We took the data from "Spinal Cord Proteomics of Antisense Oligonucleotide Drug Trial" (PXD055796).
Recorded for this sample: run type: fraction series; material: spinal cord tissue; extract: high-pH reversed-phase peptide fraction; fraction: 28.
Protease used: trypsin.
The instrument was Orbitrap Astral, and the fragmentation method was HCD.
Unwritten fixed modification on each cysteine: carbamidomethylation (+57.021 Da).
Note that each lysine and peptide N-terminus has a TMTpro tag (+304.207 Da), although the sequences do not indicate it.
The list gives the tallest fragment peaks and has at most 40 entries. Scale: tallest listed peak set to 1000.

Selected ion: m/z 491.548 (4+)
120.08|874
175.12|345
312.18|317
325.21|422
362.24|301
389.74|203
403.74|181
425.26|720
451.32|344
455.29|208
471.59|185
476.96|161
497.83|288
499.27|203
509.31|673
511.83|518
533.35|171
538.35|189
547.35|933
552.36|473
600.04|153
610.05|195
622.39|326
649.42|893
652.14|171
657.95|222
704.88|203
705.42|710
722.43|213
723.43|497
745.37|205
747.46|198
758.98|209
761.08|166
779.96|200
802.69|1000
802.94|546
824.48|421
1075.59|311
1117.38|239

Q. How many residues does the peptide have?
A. 12 residues long.

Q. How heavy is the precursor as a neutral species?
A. 1962.163 Da = 4 × (m/z − 1.00728).

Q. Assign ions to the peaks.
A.
  120.08 immonium F
  175.12 y1
  312.18 y2
  425.26 y3
  455.29 b3++
  511.83 b4++
  538.35 y4
  547.35 b5++
  723.43 y6

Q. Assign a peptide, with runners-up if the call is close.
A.
- KDGLAFNALIHR [0.99]

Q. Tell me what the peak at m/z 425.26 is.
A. The peak at m/z 425.26 is the ion y3, which here means the last 3 residues (IHR), charge 1+.

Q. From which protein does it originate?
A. Alpha-actinin-4 (ACTN4, O43707), residues 193 to 204.

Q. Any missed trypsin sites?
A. Missed cleavage count: 1; located after K1.